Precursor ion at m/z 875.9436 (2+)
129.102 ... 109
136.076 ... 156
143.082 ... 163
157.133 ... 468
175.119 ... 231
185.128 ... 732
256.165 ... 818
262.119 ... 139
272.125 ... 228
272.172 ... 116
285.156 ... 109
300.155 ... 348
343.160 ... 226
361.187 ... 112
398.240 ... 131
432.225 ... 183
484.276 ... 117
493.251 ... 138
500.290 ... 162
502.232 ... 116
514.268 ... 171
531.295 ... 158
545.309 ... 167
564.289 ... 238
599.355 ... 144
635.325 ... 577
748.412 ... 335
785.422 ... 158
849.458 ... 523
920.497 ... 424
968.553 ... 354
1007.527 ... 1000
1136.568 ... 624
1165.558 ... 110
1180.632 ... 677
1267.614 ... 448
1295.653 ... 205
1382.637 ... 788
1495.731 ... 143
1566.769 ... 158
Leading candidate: AIALDMESATIAANGFR
Assignment confidence: 99%
Modifications: none
Precursor error: +0.4 ppm
Intensity explained: 68%
Cleavages seen: 13 of 16
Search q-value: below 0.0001
Taxon: Paracoccus denitrificans
Observed mass: 1749.873 Da
Residues whose order the peaks leave open: A1-I2, N14-F16
Identified fragments: 1007.527 [y10+], 256.165 [b3+], 1382.637 [y13+], 185.128 [b2+], 1136.568 [y11+], 635.325 [y6+], 849.458 [y8+], 157.133 [a2+], 1267.614 [y12+], 920.497 [y9+], 300.155 [ALD internal], 748.412 [y7+], 564.289 [y5+], 175.119 [y1+], 143.082 [AA internal], 1566.769 [y15+], 1495.731 [y14+], 493.251 [y4+], 484.276 [b5+]

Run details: Source species: Paracoccus denitrificans SD1. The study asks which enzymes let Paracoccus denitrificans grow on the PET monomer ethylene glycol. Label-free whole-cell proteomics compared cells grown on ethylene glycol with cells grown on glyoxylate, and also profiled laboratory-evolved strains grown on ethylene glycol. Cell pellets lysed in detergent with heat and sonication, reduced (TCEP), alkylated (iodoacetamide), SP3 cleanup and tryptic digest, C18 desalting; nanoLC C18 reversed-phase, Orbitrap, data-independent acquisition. Sample details: material: cells. Cleavage enzyme: trypsin. Instrument = Orbitrap Exploris 480; fragmentation = HCD.